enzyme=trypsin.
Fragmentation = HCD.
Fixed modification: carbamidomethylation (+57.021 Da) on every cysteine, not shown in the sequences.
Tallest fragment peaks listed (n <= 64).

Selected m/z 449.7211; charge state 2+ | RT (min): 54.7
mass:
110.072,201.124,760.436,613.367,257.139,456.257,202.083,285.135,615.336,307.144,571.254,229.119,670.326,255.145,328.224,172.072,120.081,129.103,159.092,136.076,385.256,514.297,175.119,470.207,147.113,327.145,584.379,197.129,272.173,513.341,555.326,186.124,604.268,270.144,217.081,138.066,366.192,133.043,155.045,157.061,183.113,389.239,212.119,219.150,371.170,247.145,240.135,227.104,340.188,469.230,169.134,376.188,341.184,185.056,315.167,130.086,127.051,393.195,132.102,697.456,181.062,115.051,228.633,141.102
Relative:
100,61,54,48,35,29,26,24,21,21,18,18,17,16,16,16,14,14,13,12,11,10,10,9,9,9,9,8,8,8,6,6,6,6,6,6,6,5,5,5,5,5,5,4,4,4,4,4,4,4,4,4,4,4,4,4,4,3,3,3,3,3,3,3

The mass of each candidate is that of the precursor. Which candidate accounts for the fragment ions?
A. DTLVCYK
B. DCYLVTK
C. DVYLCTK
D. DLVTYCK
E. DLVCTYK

Option D: DLVTYCK.

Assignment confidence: very strong, 99%
Annotated peaks: {"129.103": "y1-H2O", "130.086": "y1-NH3", "133.043": "immonium C(cam)", "136.076": "immonium Y", "147.113": "y1", "201.124": "a2", "229.119": "b2", "307.144": "y2", "470.207": "y3", "571.254": "y4", "670.326": "y5"}